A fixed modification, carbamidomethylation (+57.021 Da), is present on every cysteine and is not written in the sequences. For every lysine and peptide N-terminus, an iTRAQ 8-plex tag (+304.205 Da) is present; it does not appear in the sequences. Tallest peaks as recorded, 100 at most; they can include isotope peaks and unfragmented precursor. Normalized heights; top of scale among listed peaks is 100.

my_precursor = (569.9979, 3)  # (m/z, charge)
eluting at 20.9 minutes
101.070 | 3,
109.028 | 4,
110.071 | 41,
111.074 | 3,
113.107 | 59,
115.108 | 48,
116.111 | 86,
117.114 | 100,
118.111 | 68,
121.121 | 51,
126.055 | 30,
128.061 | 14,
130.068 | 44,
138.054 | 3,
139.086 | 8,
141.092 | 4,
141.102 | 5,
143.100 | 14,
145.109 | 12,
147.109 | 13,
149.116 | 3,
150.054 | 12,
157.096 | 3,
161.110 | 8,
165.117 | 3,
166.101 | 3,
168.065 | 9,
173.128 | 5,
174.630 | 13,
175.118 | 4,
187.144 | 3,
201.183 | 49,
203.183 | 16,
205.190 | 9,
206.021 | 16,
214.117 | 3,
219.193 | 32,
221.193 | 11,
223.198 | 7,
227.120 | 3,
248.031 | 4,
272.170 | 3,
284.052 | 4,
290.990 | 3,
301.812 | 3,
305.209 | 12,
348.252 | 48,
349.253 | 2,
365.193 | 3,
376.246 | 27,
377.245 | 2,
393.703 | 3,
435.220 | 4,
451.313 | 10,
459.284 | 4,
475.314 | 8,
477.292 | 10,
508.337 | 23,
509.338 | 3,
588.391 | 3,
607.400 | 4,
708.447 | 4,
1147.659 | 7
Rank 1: ATHDGTITVGK (confidence 0.99)
Mods: only the fixed ones
Theoretical neutral mass: 1706.9777 Da
Share of listed intensity explained: 60%
Measured neutral mass: 1706.972 Da
Fragment assignments:
- y1, 451.31
- y2, 508.34
- y3, 607.40
- y4, 708.45
- b1, 376.25
- b2, 477.29
- b4(2+), 365.19
- b5(2+), 393.70
- b2-H2O, 459.28
- b6-H2O(2+), 435.22
- a1, 348.25
- immonium H, 110.07
- cleaved tag, 305.21
- tag reporter, 113.11
- tag reporter, 115.11
- tag reporter, 116.11
- tag reporter, 117.11
- tag reporter, 118.11
- tag reporter, 121.12
- immonium H iso1, 111.07
- a1 iso1, 349.25
- y2 iso1, 509.34

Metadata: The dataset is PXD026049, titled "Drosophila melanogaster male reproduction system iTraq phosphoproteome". The sample material stems from Drosophila melanogaster. The study asks how Wolbachia (wMel) infection changes the phosphoproteome of the male reproductive system of Drosophila melanogaster, in relation to spermatogenesis. Male reproductive systems from Wolbachia-infected flies and uninfected (Wolbachia-free) flies were compared in three biological replicates each using iTRAQ labelling and phosphopeptide enrichment. The sample: material: male reproductive system (testis, accessory gland, ejaculatory duct, ejaculatory bulb); extract: TiO2 phosphopeptide enrichment; mixed conditions: Wolbachia wMel-infected and uninfected males, 3 replicates each. The protease used was trypsin. Run on Q Exactive HF, fragmented with HCD.